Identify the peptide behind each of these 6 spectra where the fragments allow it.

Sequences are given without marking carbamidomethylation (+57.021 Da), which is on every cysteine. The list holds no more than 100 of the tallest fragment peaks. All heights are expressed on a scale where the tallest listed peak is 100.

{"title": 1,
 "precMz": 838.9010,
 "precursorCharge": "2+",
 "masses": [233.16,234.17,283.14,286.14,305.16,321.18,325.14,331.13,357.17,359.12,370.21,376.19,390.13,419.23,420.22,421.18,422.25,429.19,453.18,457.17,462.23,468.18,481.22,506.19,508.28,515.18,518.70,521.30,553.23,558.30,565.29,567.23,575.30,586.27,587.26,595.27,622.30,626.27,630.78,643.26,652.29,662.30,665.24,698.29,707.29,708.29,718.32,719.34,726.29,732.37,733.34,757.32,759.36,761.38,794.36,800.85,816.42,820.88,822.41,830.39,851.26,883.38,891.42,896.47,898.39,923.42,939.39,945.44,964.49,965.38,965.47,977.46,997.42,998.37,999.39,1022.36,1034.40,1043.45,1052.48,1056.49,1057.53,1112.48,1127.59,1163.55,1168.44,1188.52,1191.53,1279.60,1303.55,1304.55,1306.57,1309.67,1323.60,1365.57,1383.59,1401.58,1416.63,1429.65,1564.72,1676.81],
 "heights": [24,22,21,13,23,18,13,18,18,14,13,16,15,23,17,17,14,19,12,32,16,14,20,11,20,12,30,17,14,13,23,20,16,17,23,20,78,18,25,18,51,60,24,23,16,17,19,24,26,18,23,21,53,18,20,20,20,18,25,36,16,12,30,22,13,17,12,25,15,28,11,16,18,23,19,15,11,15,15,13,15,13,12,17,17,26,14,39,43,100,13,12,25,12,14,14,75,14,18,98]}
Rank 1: IFIN[Deamidated]NEWHDSVSSK
Estimated confidence: good
Not ruled out: none in contention
Calculated mass: 1675.7842 Da; Backbone bonds with an ion: 7 of 13; Protein match: Aldehyde dehydrogenase, cytosolic 1 (Aldh1a7, O35945); Order taken from the database: I1-F2, N5-E6, D9-V11, S12-K14
Peak assignments: 233.16: a(2), 321.18: y(3), 567.23: int NEWH, 622.30: y(6), 652.29: y(11) 2+, 759.36: y(7), 830.39: parent-NH3 2+, 945.44: y(8), 1056.49: y(9)-H2O, 1188.52: y(10), 1303.55: y(11), 1416.63: y(12)

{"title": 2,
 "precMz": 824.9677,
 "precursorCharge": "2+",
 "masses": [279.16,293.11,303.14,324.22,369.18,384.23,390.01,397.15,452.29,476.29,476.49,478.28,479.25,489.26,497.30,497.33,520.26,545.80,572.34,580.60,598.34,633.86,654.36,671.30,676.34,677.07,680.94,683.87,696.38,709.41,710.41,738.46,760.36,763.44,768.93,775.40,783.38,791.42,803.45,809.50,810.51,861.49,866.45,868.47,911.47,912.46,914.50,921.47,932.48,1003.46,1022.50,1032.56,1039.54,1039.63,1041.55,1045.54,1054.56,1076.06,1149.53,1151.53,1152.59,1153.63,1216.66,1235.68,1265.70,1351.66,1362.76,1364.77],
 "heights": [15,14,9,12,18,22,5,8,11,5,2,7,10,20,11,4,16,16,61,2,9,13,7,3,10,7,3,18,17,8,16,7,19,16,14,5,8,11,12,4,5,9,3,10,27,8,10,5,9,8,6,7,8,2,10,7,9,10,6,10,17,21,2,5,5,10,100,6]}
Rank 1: [Delta:H(2)C(2)]-LFPLIQAMHPSLAGK
Estimated confidence: good
Not ruled out: none in contention
Calculated mass: 1647.9171 Da; Backbone bonds with an ion: 8 of 14; Protein match: Polyadenylate-binding protein 1 (Pabpc1, P29341); Order taken from the database: L1-F2, P10-K15
Peak assignments: 384.23: b(3), 497.30: b(4), 520.26: y(10) 2+, 572.34: y(6), 654.36: int PLIQAM, 709.41: y(7), 738.46: b(6), 809.50: b(7), 911.47: y(9), 1022.50: y(10)-NH3, 1039.54: y(10), 1265.70: y(12), 1362.76: y(13)

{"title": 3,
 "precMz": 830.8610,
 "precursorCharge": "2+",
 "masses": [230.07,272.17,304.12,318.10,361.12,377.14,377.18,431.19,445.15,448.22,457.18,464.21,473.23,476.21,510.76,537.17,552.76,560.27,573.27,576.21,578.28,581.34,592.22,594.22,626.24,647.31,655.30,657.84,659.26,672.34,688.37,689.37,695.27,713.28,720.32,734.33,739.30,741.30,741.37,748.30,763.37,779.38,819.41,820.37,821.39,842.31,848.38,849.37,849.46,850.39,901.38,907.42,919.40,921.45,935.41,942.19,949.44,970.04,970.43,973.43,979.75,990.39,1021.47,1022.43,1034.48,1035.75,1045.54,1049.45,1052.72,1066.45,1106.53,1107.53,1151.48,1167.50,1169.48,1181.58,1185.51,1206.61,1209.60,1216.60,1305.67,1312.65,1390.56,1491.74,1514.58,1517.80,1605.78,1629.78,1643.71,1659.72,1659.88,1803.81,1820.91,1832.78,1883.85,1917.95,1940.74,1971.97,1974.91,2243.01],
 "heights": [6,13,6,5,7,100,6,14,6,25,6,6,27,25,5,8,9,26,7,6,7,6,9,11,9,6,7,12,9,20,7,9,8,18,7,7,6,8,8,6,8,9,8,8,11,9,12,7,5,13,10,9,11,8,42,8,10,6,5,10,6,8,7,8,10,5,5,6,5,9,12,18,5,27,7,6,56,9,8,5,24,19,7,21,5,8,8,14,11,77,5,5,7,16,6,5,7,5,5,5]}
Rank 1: NDFVPVFESSSNSMT
Estimated confidence: firm
Not ruled out: none in contention
Calculated mass: 1659.7087 Da; Backbone bonds with an ion: 8 of 14; Protein match: CUB and zona pellucida-like domain-containing protein 1 (Cuzd1, P70412); Order taken from the database: N1-D2, S10-T15
Peak assignments: 230.07: b(2), 377.14: b(3), 448.22: a(4), 476.21: b(4), 560.27: int PVFES, 573.27: b(5), 626.24: y(6), 647.31: int PVFESS, 655.30: b(6)-NH3, 672.34: b(6), 695.27: y(7)-H2O, 713.28: y(7), 819.41: b(7), 842.31: y(8), 1167.50: y(11)-H2O, 1185.51: y(11)

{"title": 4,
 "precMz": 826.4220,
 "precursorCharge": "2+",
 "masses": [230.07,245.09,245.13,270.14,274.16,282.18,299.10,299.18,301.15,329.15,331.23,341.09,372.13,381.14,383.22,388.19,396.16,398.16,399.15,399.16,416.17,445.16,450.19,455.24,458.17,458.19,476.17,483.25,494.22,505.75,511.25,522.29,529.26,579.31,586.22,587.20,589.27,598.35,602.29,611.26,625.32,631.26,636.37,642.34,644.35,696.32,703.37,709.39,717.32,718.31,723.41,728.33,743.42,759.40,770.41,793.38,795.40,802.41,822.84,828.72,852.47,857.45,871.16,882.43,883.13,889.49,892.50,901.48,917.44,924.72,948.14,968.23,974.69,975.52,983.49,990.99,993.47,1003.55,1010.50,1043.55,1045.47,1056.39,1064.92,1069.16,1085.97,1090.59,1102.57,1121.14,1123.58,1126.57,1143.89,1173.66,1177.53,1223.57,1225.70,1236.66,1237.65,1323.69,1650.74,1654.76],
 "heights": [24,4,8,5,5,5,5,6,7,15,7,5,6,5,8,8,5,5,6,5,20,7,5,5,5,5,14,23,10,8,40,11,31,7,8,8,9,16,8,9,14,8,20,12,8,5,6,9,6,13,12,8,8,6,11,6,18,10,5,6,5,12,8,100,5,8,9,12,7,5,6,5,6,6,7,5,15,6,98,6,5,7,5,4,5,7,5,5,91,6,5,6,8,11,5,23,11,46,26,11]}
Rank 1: NN[Deamidated]VSLLQSCIDLFK
Estimated confidence: fair
Not ruled out: N[Deamidated]NVSLLQSCIDLFK (speculative)
These differ only in where the modification sits.
Protein match: Sorting nexin-5 (Snx5, Q9D8U8)
Peak assignments under the best match: 230.07: b(2), 301.15: a(3), 329.15: b(3), 399.15: b(4)-NH3, 416.17: b(4), 505.75: y(8) 2+, 511.25: b(5)-H2O, 522.29: y(4), 529.26: b(5), 625.32: b(6)-NH3, 642.34: b(6), 703.37: y(12)-NH3 2+, 770.41: b(7), 795.40: y(6), 857.45: b(8), 882.43: y(7), 993.47: y(8)-NH3, 1010.50: y(8), 1123.58: y(9), 1236.66: y(10), 1323.69: y(11)

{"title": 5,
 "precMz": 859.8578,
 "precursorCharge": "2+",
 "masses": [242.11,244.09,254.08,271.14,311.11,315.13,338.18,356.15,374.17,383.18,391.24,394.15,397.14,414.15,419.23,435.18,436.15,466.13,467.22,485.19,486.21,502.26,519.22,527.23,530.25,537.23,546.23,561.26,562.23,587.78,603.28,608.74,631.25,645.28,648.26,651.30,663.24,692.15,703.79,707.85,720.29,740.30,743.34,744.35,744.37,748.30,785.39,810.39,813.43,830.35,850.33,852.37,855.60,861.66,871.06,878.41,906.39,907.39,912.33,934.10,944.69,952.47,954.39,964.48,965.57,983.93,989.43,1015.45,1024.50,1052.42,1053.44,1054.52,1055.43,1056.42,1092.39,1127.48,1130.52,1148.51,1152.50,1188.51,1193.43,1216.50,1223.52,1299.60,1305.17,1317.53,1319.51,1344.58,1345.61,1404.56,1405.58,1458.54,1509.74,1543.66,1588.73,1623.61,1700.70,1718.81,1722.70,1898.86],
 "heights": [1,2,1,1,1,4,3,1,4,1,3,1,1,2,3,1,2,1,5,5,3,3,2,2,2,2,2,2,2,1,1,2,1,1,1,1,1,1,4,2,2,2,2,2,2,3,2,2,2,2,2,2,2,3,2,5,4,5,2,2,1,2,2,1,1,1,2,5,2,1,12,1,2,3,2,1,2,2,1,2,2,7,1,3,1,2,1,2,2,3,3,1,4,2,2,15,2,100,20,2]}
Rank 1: DAGASTYM[Oxidation]YEFEYR
Estimated confidence: good
Not ruled out: none in contention
Calculated mass: 1717.6930 Da; Backbone bonds with an ion: 9 of 13; Protein match: Carboxylesterase 1D (Ces1d, Q8VCT4); Order taken from the database: D1-G3, E10-F11, Y13-R14
Peak assignments: 244.09: b(3), 315.13: b(4), 338.18: y(2), 467.22: y(3), 485.19: b(6)-H2O, 527.23: y(7) 2+, 608.74: y(8) 2+, 648.26: b(7)-H2O, 743.34: y(5), 906.39: y(6), 989.43: y(7)-CH4SO, 1053.44: y(7), 1152.50: y(8)-CH4SO, 1216.50: y(8), 1317.53: y(9), 1404.56: y(10)

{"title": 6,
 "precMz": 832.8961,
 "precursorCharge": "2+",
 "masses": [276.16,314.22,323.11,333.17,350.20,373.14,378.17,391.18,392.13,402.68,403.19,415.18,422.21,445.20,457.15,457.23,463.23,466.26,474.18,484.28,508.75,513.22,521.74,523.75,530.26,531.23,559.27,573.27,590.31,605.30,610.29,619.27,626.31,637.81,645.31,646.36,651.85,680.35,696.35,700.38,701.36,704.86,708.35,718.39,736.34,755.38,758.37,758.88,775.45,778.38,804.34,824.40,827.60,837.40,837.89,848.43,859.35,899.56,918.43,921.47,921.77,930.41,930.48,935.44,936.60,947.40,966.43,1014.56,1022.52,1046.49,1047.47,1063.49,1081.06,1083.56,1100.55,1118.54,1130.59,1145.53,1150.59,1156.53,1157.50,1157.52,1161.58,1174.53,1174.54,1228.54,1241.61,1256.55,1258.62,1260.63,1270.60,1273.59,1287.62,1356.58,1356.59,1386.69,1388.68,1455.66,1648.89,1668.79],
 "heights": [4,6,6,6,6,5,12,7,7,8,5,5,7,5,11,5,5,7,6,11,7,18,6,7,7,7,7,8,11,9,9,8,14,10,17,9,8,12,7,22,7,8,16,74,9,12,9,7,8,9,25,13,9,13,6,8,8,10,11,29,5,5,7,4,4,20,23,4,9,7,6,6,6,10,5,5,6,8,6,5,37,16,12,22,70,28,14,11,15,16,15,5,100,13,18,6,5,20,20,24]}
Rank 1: QEIPHIPDEDIVEM
Estimated confidence: firm
Not ruled out: none in contention
Calculated mass: 1663.7763 Da; Backbone bonds with an ion: 7 of 13; Protein match: Beta-defensin (Defb23, Q30KP0); Order taken from the database: Q1-H5, P7-E9
Peak assignments: 378.17: y(3), 463.23: int HIPD, 521.74: b(9)-NH3 2+, 530.26: b(9) 2+, 605.30: b(5), 700.38: b(6)-H2O, 701.36: b(6)-NH3, 718.39: b(6), 758.37: b(13) 2+, 947.40: y(8), 1156.53: b(10)-H2O, 1157.52: b(10)-NH3, 1174.54: b(10), 1270.60: b(11)-NH3, 1287.62: b(11), 1386.69: b(12)

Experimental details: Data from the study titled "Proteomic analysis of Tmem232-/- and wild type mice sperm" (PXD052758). Organism: Mus musculus. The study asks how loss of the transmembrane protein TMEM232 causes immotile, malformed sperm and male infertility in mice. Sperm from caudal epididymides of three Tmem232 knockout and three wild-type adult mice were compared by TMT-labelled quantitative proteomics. The peptides result from digestion with trypsin. Acquisition was done on timsTOF Pro. Note that fragments of known charge are reported as if singly charged.